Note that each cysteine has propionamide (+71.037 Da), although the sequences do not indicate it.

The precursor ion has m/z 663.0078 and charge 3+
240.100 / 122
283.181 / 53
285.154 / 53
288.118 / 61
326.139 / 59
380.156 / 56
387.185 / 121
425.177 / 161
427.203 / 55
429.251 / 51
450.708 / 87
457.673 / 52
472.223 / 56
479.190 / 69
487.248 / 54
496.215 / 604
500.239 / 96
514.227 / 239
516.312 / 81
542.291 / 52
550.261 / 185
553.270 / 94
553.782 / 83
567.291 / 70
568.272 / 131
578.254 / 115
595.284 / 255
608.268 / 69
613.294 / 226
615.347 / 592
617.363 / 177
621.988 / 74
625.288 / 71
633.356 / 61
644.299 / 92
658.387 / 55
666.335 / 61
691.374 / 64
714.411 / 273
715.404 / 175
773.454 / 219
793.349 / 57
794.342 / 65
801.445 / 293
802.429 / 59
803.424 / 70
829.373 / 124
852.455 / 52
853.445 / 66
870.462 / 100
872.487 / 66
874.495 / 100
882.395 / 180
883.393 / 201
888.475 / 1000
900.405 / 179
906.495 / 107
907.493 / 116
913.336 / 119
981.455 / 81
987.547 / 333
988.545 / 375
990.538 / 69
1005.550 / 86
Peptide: unassigned
Neutral mass: 1986.002 Da

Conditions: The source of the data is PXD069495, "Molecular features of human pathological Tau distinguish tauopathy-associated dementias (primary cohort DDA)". This sample is of Homo sapiens origin. Digested with trypsin. The data come from timsTOF Pro.